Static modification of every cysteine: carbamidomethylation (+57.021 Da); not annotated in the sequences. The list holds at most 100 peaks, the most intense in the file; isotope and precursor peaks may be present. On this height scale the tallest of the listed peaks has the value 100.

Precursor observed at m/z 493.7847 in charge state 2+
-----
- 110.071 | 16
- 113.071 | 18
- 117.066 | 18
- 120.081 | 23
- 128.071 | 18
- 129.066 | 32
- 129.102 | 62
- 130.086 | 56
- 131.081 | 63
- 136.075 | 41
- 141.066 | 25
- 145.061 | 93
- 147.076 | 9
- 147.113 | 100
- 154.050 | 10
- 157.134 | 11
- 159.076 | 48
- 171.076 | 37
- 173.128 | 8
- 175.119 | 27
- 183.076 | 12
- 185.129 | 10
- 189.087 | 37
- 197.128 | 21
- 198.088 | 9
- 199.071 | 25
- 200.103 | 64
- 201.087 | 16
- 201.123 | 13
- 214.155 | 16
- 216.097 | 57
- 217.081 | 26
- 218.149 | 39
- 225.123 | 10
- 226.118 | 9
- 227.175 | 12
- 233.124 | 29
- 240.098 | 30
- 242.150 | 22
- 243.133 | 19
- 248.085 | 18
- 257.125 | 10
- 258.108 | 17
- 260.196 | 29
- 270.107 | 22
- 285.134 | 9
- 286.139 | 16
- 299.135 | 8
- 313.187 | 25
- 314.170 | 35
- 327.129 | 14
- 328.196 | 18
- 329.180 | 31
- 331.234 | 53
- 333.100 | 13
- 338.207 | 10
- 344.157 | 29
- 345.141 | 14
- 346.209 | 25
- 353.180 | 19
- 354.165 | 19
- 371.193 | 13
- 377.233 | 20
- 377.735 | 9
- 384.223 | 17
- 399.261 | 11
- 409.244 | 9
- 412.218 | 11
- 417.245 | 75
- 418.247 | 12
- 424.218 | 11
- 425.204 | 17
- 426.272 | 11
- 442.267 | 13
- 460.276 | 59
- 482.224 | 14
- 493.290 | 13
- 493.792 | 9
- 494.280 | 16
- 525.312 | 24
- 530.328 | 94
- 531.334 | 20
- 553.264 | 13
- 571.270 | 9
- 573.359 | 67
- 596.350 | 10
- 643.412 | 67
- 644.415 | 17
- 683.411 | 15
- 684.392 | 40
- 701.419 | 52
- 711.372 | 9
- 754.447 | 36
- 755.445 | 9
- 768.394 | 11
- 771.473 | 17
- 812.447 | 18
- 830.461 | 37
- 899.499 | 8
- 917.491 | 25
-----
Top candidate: SGAQILAQAK
Certainty: 0.99
Runners-up: -
Elemental formula: C42H75N13O14 | Monoisotopic mass: 985.5556 Da | Precursor error: -0.8 ppm | Matched intensity: 38% | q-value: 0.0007 | Order taken from the database: S1-G2
Identified fragments:
117.066 → a2
129.102 → y1-H2O
130.086 → y1-NH3
145.061 → b2
147.113 → y1
198.088 → b3-H2O
201.123 → y2-NH3
216.097 → b3
218.149 → y2
257.125 → internal GAQ
313.187 → internal AQI
327.129 → b4-NH3
328.196 → y3-H2O
329.180 → y3-NH3
344.157 → b4
346.209 → y3
384.223 → internal LAQA
417.245 → y4
418.247 → y4 iso1
426.272 → internal AQIL
530.328 → y5
531.334 → y5 iso1
643.412 → y6
644.415 → y6 iso1
754.447 → y7-NH3
755.445 → y7-NH3 iso1
771.473 → y7

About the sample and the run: The proteins underwent trypsin digestion. Fragment spectra were generated by HCD and measured on Q Exactive.